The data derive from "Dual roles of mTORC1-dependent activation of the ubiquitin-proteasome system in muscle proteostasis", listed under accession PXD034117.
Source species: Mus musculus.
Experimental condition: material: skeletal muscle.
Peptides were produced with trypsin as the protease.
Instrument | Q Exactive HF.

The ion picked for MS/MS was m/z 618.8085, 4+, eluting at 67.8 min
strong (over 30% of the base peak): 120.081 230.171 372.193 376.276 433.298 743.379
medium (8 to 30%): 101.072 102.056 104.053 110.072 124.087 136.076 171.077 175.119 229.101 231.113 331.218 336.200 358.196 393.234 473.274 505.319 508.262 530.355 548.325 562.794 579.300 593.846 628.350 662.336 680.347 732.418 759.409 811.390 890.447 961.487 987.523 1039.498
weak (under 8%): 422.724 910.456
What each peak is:
y1 +K[+229.1629]	376.276
y2 +G	433.298
y3 +D	548.325
b1 +[+229.1629]-Y	393.234
b2 +D	508.262
b3 +A	579.300
b4 +T	680.347
b5 +M	811.390
b6 +V	910.456
b7 +E	1039.498
b4-H2O	662.336
immonium E	102.056
immonium M	104.053
immonium Y	136.076
cleaved tag	230.171
Candidates, best first:
1) [+229.1629]-YDATMVEINPMVEDSDGK[+229.1629] [near certain, 99%]
PTMs: a TMT 6/10/11-plex tag on the N-terminus and a TMT 6/10/11-plex tag on K18
Precursor mass error: +3.4 ppm
Share of listed intensity explained: 34%
Cleavages seen: 10 of 17
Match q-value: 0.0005
Protein: Succinate--CoA ligase [ADP-forming] subunit beta, mitochondrial (Sucla2, Q9Z2I9)
Organism: Mus musculus